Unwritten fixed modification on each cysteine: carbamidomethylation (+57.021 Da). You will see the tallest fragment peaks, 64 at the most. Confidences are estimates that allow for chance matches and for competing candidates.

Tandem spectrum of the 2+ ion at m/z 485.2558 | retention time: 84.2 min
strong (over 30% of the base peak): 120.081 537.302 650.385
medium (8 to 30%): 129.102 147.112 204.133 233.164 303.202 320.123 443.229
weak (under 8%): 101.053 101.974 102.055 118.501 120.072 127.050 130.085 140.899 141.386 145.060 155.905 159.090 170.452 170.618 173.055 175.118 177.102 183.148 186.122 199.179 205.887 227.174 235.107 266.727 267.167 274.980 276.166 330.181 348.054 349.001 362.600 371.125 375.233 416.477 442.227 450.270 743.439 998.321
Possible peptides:
1) DGFLSFVGK	99%
Mods: none
Monoisotopic mass: 968.4967 Da
Error: +0.3 ppm
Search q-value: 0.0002
Protein match: Uncharacterized protein (AXG93_412s1300, A0A176VPL9)
Residues: 208-216
Protein's organism: Marchantia polymorpha
Labelled peaks:
120.081	imm. F
650.385	y6+
537.302	y5+
204.133	y2+
303.202	y3+
129.102	y1-H2O+
320.123	b3+
147.112	y1+
235.107	int SF
450.270	y4+
173.055	b2+
145.060	a2+
130.085	y1-NH3+
186.122	y2-H2O+

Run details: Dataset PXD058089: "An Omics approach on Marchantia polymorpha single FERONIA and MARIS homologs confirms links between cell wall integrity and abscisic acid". This sample is of Marchantia polymorpha origin. The proteins underwent trypsin digestion. MS instrument: Q Exactive Plus | fragmentation: HCD.